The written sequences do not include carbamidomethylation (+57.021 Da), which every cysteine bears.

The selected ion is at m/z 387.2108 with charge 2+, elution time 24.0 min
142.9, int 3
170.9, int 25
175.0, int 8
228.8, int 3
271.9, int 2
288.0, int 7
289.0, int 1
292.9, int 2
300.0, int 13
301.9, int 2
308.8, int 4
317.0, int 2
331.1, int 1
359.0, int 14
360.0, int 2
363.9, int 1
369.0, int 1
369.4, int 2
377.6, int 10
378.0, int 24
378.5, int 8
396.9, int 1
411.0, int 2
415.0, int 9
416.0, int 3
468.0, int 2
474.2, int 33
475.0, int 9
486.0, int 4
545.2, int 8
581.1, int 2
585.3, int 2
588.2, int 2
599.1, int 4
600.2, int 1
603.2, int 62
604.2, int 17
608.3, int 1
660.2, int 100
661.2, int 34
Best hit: IGEDAIR, confident
Calculated mass: 772.4079 Da
Precursor mass error: -1.1 ppm
Order not fixed by the main ion series: none
Explained peaks:
142.9 → a2
170.9 → b2
175.0 → y1
288.0 → y2
300.0 → b3
301.9 → y5 2+
359.0 → y3
360.0 → y3 M+1
378.0 → precursor-H2O 2+
415.0 → b4
416.0 → b4 M+1
474.2 → y4
475.0 → y4 M+1
486.0 → b5
581.1 → b6-H2O
599.1 → b6
600.2 → b6 M+1
603.2 → y5
604.2 → y5 M+1
660.2 → y6
661.2 → y6 M+1

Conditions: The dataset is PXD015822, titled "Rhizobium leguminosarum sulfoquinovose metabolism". The biological material was derived from Rhizobium cf. leguminosarum. Sample details: material: whole cell lysate; treatment: sulfoquinovose. Proteins were cut into peptides with trypsin. Peptides were fragmented with CID and the spectra were recorded on LTQ Orbitrap Elite. Fragment tolerance: 0.5 m/z.